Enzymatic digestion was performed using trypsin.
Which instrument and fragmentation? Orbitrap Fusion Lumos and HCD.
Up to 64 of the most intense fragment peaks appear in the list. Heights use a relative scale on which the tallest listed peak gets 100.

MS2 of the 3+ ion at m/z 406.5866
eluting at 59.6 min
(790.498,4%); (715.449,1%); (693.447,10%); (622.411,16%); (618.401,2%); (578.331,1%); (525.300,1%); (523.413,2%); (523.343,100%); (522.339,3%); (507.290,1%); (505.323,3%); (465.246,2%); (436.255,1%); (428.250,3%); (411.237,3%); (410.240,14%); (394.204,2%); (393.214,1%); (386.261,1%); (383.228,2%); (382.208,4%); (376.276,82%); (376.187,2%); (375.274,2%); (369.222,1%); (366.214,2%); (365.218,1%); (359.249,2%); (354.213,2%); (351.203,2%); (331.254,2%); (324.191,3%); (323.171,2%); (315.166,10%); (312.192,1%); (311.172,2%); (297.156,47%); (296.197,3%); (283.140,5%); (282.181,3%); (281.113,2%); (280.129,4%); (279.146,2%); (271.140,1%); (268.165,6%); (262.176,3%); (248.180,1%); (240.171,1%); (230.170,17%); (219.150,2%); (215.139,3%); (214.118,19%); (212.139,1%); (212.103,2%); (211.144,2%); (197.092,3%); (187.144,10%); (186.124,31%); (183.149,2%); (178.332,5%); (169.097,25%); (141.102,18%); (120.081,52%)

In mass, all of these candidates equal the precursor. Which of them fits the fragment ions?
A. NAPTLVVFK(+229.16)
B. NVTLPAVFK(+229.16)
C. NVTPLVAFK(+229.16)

NVTLPAVFK(+229.16), labeled B. Compare the matched b and y ions: 5 for A, 10 for B and 7 for C.

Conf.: 0.99
Annotated peaks:
120.081: imm. F
141.102: int(PA-CO)
169.097: int(PA)
183.149: int(LP-CO)
186.124: a2
187.144: int(TL-CO)
197.092: b2-NH3
211.144: int(LP)
214.118: b2
215.139: int(TL)
230.170: whole tag
262.176: y2 2+
268.165: int(PAV)
282.181: int(LPA)
297.156: b3-H2O
312.192: int(TLP)
315.166: b3
359.249: y1-NH3
376.276: y1
383.228: int(TLPA)
410.240: b4-H2O
428.250: b4
507.290: b5-H2O
523.343: y2
525.300: b5
578.331: b6-H2O
622.411: y3
693.447: y4
790.498: y5